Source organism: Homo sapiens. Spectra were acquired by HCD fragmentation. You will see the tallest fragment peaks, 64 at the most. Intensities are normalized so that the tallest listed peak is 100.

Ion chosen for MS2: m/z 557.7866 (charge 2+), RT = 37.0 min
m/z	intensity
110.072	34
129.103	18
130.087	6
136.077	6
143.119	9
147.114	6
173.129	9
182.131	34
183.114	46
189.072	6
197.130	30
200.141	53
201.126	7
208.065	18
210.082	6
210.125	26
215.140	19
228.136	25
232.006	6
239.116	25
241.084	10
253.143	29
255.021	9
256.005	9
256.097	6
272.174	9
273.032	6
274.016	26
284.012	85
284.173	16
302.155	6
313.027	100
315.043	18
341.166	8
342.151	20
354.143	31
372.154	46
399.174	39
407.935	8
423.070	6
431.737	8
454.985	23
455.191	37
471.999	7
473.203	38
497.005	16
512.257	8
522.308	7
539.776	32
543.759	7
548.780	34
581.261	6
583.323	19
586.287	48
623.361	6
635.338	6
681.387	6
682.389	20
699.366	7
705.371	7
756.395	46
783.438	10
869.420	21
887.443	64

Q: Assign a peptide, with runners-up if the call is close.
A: QVMGLITHTD
ID confidence: firm

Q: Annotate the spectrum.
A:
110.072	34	H immonium
129.103	18	?
130.087	6	?
136.077	6	?
143.119	9	?
147.114	6	?
173.129	9	?
182.131	34	?
183.114	46	?
189.072	6	internal MG
197.130	30	internal IT-18
200.141	53	a2
201.126	7	?
208.065	18	?
210.082	6	?
210.125	26	b2-18
215.140	19	internal IT
228.136	25	b2
232.006	6	?
239.116	25	internal TH
241.084	10	?
253.143	29	?
255.021	9	?
256.005	9	?
256.097	6	?
272.174	9	?
273.032	6	?
274.016	26	?
284.012	85	?
284.173	16	?
302.155	6	internal MGL
313.027	100	?
315.043	18	?
341.166	8	b3-18
342.151	20	b3-17
354.143	31	y3-18
372.154	46	y3
399.174	39	b4-17
407.935	8	?
423.070	6	?
431.737	8	b8-18^2
454.985	23	?
455.191	37	y4-18
471.999	7	?
473.203	38	y4
497.005	16	?
512.257	8	b5-17
522.308	7	?
539.776	32	?
543.759	7	?
548.780	34	parent-18^2
581.261	6	?
583.323	19	?
586.287	48	y5
623.361	6	?
635.338	6	?
681.387	6	?
682.389	20	?
699.366	7	y6
705.371	7	?
756.395	46	y7
783.438	10	?
869.420	21	y8-18
887.443	64	y8